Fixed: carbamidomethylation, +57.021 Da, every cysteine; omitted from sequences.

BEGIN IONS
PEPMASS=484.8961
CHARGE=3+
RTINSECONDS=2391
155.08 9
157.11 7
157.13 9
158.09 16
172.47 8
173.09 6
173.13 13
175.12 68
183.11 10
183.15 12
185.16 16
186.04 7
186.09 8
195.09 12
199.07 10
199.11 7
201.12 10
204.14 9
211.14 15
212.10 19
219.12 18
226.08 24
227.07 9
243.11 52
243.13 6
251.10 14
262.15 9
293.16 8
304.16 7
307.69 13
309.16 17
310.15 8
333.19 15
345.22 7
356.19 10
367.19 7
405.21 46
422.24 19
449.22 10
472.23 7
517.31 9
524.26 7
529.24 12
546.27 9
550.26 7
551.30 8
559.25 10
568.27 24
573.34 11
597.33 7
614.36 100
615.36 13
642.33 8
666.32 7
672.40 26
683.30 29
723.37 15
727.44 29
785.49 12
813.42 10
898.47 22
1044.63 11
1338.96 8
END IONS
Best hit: IPPNYGQDYTER
Certainty: very high, 99%
Precursor mass error: -1.1 ppm | Share of listed intensity explained: 29% | Bond coverage: 7 of 11 | Source protein: Acyl-CoA thioesterase (Rmet_1881, Q1LM66) | Position in protein: 153-164
Peak annotations:
y1: 175.12
y3: 405.21
y5: 683.30
y4: 568.27
b4: 422.24
int(PPN): 309.16
y1-17: 158.09
b2: 211.14
int(PPNYG): 529.24
a2: 183.15
y2: 304.16
y1-18: 157.11
y4-18: 550.26

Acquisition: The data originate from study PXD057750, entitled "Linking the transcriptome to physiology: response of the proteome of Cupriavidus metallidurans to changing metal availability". Species: Cupriavidus metallidurans CH34. The sample: medium: Tris-buffered mineral salt medium with sodium gluconate. For digestion, trypsin was used. Which instrument and fragmentation? Orbitrap Exploris 480 and HCD.